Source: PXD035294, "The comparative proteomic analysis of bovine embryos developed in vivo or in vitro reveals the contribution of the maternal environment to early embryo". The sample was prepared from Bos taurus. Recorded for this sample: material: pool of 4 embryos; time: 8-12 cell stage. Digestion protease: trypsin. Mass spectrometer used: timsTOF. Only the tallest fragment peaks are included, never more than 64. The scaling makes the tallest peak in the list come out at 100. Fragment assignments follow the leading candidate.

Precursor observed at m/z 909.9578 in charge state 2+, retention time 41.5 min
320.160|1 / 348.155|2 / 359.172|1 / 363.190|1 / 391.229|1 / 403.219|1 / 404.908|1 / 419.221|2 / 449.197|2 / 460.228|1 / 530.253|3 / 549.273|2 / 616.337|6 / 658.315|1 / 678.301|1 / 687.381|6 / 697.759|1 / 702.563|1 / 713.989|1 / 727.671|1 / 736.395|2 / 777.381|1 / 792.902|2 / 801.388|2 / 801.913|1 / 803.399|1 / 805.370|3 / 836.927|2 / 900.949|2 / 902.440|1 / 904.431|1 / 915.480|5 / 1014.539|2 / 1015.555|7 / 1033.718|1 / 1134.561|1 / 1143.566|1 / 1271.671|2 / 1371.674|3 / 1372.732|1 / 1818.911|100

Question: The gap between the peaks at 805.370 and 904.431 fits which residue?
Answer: The gap equals 99.061 and corresponds to valine (V), which has a residue mass of 99.068.

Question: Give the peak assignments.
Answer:
- 363.190: y3
- 616.337: y5
- 687.381: y6
- 915.480: y8
- 1014.539: y9
- 1271.671: y11
- 1372.732: y12
- 736.395: y13(2+)
- 348.155: b3
- 805.370: b7
- 904.431: b8
- 836.927: b15(2+)
- 530.253: b5-H2O
- 658.315: b6-H2O
- 320.160: a3
- 777.381: a7
- 900.949: p-H2O(2+)

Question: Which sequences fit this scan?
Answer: FAEVTQEVEVARPTDK [almost certain]